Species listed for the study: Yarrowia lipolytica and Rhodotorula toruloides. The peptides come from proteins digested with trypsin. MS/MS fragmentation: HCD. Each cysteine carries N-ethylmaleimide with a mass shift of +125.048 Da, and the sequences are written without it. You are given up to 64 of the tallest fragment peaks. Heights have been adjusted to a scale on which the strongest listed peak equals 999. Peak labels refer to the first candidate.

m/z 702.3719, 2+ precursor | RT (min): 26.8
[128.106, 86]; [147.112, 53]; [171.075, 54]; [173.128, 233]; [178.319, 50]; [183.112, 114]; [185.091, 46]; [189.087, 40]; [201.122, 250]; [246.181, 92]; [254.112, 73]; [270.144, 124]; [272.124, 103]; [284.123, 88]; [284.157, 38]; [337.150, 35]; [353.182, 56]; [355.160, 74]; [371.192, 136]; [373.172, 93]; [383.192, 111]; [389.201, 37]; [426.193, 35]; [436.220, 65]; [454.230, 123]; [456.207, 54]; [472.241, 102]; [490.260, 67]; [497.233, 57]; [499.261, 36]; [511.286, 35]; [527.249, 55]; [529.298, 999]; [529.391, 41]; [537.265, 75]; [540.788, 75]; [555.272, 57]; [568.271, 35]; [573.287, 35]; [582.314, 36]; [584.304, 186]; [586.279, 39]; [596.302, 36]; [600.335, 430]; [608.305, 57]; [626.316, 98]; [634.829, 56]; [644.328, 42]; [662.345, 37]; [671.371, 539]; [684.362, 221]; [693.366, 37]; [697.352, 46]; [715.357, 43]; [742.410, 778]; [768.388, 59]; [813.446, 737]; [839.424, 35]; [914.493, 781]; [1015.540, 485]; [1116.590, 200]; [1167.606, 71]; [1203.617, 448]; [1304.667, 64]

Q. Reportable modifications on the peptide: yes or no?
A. No modification to report.

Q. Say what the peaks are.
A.
147.11 y1
246.18 y2
529.30 y5
600.34 y6
671.37 y7
742.41 y8
813.45 y9
914.49 y10
1015.54 y11
1116.59 y12
1203.62 y13
1304.67 y14
201.12 b2
389.20 b4
511.29 y5-H2O
183.11 b2-H2O
270.14 b3-H2O
371.19 b4-H2O
472.24 b5-H2O
573.29 b6-H2O
644.33 b7-H2O
715.36 b8-H2O
173.13 a2
693.37 prec-H2O 2+
171.08 TS-H2O internal
189.09 TS internal
284.12 PGE internal
355.16 APGE internal
383.19 PGEV internal

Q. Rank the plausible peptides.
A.
1. VTSTTTAAAAPGEVK - secure

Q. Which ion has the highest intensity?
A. The peak at m/z 529.298 is the ion y5, which here means the last 5 residues (PGEVK), charge 1+.

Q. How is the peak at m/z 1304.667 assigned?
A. The m/z 1304.667 peak is y14, meaning the last 14 residues (TSTTTAAAAPGEVK), charge 1+.